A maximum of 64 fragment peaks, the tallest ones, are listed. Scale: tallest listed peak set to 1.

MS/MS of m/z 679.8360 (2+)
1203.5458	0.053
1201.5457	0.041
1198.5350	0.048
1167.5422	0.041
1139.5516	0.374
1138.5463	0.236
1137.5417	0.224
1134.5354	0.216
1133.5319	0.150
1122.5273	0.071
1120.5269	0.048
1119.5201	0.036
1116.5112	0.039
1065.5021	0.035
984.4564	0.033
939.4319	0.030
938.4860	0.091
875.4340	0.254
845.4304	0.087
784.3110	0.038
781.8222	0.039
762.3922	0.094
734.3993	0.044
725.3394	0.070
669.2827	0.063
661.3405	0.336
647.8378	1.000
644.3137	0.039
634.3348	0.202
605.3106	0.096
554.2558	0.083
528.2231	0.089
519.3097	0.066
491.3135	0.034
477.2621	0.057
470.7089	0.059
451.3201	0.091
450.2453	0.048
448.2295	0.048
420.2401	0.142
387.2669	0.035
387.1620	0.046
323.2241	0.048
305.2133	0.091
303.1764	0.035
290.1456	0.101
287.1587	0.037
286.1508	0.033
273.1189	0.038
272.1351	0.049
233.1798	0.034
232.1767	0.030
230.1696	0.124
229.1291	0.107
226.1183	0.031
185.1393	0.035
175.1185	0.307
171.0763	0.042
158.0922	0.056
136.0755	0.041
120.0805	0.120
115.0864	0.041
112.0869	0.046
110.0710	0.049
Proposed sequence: [TMTpro]-DVDQM[Oxidation]FQR
Confidence: 0.99
Modifications: a TMTpro tag on the N-terminus and oxidation on M5; Molecular formula: C51[13C]7H92N14[15N]2O19S; Monoisotopic mass: 1357.6621 Da; Bond coverage: 7 of 7
Marked peaks:
175.1185  y1 +R
303.1764  y2 +Q
450.2453  y3 +F
725.3394  y5 +QM[Oxidation]
939.4319  y7 +VD
420.2401  b1 +[TMTpro]-D
519.3097  b2 +V
634.3348  b3 +D
762.3922  b4 +Q
158.0922  y1-NH3
286.1508  y2-NH3
661.3405  y5-CH4SO
875.4340  y7-CH4SO
845.4304  b5-CH4SO
491.3135  a2
734.3993  a4
647.8378  p-CH4SO(2+)
112.0869  R-NH3 immonium
120.0805  F immonium
305.2133  cleaved tag

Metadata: This sample is of Homo sapiens origin. Protein digestion was performed with trypsin. These are HCD spectra acquired on Orbitrap Exploris 480.